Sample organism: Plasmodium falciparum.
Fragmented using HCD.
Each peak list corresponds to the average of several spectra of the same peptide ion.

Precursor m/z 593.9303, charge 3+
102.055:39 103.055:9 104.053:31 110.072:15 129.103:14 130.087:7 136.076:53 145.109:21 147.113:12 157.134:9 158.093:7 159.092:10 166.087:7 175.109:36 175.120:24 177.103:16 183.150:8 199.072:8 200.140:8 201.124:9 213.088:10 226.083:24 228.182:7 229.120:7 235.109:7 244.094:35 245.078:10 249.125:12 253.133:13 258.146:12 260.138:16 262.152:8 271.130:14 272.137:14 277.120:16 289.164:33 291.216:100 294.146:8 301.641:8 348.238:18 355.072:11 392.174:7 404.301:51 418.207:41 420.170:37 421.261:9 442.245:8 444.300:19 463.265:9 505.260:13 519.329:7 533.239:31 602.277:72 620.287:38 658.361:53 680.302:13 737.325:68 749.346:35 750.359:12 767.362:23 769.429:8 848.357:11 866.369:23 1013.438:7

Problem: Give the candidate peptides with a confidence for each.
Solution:
1) [iTRAQ4plex]-DC[Carbamidomethyl]ISFFEGFDENR (prob. 99%)

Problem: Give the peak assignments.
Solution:
102.06 imm. E
145.11 intact tag
158.09 y1-NH3
175.12 y1
260.14 b1
272.14 y2-NH3
289.16 y2
392.17 a2
418.21 y3
420.17 b2
505.26 a3
602.28 b4-H2O
620.29 b4
680.30 y5
737.33 y6
749.35 b5-H2O
750.36 b5-H2O isotope
767.36 b5
848.36 y7-H2O
866.37 y7
1013.44 y8

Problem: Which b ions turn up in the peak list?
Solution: b1, b2, b4 and b5.